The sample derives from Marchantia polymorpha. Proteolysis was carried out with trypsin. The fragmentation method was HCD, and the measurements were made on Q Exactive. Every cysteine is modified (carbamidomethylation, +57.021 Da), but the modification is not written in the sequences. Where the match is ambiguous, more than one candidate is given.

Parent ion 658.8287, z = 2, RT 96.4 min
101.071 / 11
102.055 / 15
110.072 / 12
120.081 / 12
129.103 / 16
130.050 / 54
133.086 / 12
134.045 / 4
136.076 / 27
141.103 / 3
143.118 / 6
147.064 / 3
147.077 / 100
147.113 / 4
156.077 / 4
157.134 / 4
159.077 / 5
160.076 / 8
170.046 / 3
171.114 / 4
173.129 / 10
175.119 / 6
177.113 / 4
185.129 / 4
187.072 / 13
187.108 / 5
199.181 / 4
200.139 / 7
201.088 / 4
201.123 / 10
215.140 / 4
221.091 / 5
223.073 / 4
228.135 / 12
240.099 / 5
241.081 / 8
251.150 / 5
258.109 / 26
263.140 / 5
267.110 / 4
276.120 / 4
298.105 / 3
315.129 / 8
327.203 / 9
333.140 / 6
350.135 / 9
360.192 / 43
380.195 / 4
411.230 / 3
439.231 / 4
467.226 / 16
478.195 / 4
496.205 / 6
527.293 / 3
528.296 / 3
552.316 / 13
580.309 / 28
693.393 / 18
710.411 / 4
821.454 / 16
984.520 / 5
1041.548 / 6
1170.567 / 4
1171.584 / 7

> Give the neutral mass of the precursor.
Evaluating 2 × (m/z − 1.00728) gives 1315.643 Da.

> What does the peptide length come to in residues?
The peptide is 11 residues long.

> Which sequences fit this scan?
SLEHLLQYGEQ, very strong, 99%

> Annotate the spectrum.
  147.077 y1
  276.120 y2
  333.140 y3
  496.205 y4
  201.123 b2
  467.226 b4
  580.309 b5
  693.393 b6
  821.454 b7
  411.230 b7(2+)
  984.520 b8
  130.050 y1-NH3
  258.109 y2-H2O
  315.129 y3-H2O
  478.195 y4-H2O
  173.129 a2
  439.231 a4
  552.316 a5
  159.077 int. GE-CO
  187.072 int. GE
  221.091 int. YG
  251.150 int. HL
  267.110 int. EH
  350.135 int. YGE
  380.195 int. LEH
  101.071 Q immonium
  102.055 E immonium
  110.072 H immonium
  136.076 Y immonium

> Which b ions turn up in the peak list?
b2, b4, b5, b6, b7 and b8.

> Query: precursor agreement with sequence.
The calculated m/z is 658.8277, so the error is +1.5 ppm.

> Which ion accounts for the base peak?
m/z 147.077 represents y1, namely the last residue (Q), charge 1+.